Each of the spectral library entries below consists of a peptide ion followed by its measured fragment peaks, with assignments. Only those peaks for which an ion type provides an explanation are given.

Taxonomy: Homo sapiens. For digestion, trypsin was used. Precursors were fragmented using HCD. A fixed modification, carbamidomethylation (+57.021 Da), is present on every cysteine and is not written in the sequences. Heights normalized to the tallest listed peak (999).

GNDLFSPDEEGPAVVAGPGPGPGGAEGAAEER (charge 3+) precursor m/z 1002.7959
120.081 38 F immonium
155.081 57 internal GP
175.119 50 y1
212.102 35 internal GPG
283.139 38 internal AGPG
287.098 163 b3
304.162 112 y2
309.155 57 internal GPGP
355.161 55 internal EGPA
366.178 46 internal PGPGG
372.188 53 a4
383.155 48 b4-NH3
400.182 74 b4
433.203 52 y3
437.216 36 internal PGPGGA
471.170 40 internal PDEE
504.243 66 y4
519.257 47 a5
522.242 132 y11^2
530.221 37 b5-NH3
547.251 107 b5
599.278 535 y13^2
617.260 55 b6-NH3
627.787 130 y14^2
632.299 157 y6
634.284 98 b6
667.311 38 y15-H2O^2
676.314 999 y15^2
695.823 37 y16-H2O^2
704.825 619 y16^2
740.345 171 y17^2
761.341 89 y7
789.877 77 y18^2
790.377 96 y18^2 M+1
832.379 62 y8
889.401 95 y9
946.417 54 y10
951.966 67 y22^2
1043.473 305 y11
1100.498 74 y12
1178.541 82 y26-NH3^2
1187.047 47 y26^2
1187.549 76 y26^2 M+1
1197.547 307 y13
1222.057 55 y27-NH3^2
1254.572 100 y14
1329.561 54 b13
1351.623 240 y15
1408.645 206 y16
1428.636 58 b14
1479.682 150 y17
1578.751 68 y18
Certainty: 99%

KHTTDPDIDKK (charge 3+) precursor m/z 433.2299
110.072 165 H immonium
129.102 633 y1-H2O
138.107 60 y2^2
147.113 200 y1
185.092 60 internal DP-CO
213.087 228 internal DP
226.118 69 b4-NH3^2
244.129 70 internal DK
249.134 52 b2-NH3
266.161 150 b2
275.208 359 y2
283.140 95 b5-H2O^2
292.146 325 b5^2
349.197 330 b3-H2O
358.203 999 y6^2
390.237 80 y3
398.186 90 b7^2
441.196 281 internal DPDI
455.189 205 internal HTTD
503.317 171 y4
512.238 56 b9^2
565.277 154 b5-H2O
566.262 49 b5-NH3
583.284 461 b5
585.292 55 y10^2
618.340 246 y5
715.397 327 y6
795.355 47 b7
Certainty: 99%